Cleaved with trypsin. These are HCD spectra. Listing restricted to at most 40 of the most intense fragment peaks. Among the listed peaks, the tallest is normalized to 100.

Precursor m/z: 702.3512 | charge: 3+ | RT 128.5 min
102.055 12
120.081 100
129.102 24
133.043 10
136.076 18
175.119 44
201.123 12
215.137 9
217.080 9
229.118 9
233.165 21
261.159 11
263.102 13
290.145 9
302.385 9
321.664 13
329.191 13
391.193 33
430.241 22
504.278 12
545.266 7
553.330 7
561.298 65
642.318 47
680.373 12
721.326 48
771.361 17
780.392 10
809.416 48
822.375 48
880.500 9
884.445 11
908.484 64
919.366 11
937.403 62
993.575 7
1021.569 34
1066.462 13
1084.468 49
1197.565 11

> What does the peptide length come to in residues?
18 residues in total.

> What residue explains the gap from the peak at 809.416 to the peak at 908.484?
gap=99.068; residue=valine (V); residue mass=99.068

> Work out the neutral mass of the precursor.
2104.032 Da, calculated as (m/z − 1.00728) × 3.

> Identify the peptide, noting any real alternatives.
{"KLGYFAEVLFDTC[Carbamidomethyl]GITDR": 0.99}

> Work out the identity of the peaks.
ion	m/z
immonium E	102.055
immonium F	120.081
immonium C(cam)	133.043
immonium Y	136.076
y1	175.119
internal EV-CO	201.123
internal IT	215.137
internal DT	217.080
internal EV	229.118
internal FD	263.102
y2	290.145
y3	391.193
y4	504.278
y5	561.298
b6	680.373
y6	721.326
b7	809.416
y7	822.375
a8	880.500
b8	908.484
y8	937.403
a9	993.575
b9	1021.569
y9-H2O	1066.462
y9	1084.468
y10	1197.565
Another precursor seems to contribute: FLEVQYLTGGLIEPDTPGR, charge 3, m/z 702.37; its peaks: b2 261.159, y3 329.191, y4 430.241, y5 545.266, y6 642.318, y7 771.361, b6 780.392, y8 884.445